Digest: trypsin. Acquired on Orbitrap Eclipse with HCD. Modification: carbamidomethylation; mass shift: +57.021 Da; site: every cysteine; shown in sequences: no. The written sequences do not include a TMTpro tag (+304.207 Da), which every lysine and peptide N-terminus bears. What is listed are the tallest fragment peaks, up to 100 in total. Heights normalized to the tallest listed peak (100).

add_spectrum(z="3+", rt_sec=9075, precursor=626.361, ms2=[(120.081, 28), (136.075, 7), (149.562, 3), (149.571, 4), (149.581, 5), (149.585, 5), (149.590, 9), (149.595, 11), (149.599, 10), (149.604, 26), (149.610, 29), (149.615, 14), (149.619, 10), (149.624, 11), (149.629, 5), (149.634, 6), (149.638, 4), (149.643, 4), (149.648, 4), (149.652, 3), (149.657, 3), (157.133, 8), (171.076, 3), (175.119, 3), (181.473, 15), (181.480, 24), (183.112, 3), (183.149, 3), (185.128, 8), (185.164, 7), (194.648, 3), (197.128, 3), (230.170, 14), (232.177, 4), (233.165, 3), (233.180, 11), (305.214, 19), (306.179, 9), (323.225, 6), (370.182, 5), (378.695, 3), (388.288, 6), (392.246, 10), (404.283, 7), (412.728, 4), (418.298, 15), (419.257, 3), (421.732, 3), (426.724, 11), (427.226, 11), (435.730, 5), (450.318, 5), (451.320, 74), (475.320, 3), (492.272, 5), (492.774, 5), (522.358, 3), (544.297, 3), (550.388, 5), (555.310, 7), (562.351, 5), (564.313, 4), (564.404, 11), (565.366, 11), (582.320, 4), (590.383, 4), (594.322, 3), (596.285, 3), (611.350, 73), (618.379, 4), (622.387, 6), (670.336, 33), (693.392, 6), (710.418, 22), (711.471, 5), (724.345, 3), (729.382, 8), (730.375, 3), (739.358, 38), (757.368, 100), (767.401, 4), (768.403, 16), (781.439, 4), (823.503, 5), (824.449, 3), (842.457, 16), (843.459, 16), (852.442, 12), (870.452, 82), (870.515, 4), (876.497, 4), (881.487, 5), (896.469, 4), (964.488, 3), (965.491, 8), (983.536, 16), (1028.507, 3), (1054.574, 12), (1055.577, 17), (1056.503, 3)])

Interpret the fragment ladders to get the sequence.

The precursor sits at m/z 626.361 with charge 3+, so the neutral mass is 1876.061 Da.

y series, C-terminal end first, starting from the mass of water plus a proton (19.018):
y1 451.320: +432.302 = K(+304.21)
y2 611.350: +160.030 = C(+57.02)
y3 710.418: +99.068 = V
y4 823.503: +113.085 = L/I
End of the y ladder to MH+: 1053.57 = a gap, left open

Reading from the N-terminal end, the b series starts at a proton (1.007):
b1 392.246: +391.239 = S with the terminal +304.21
b2 555.310: +163.064 = Y
b3 670.336: +115.026 = D
b4 757.368: +87.032 = S
b5 870.452: +113.084 = L/I
b6 983.536: +113.084 = L/I
b7 1054.574: +71.038 = A

The matching sequence is SYDSILALVCK, which has a calculated mass of 1876.063 Da. Note that the steps do not separate L from I.

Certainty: firm, 99%
Marked peaks:
* 136.075 = immonium Y
* 157.133 = int. LA-CO
* 185.128 = int. LA
* 305.214 = tag ion
* 306.179 = y2++
* 392.246 = b1
* 451.320 = y1
* 555.310 = b2
* 594.322 = y2-NH3
* 611.350 = y2
* 670.336 = b3
* 693.392 = y3-NH3
* 710.418 = y3
* 739.358 = b4-H2O
* 757.368 = b4
* 823.503 = y4
* 842.457 = a5
* 843.459 = a5 M+1
* 852.442 = b5-H2O
* 870.452 = b5
* 983.536 = b6
* 1054.574 = b7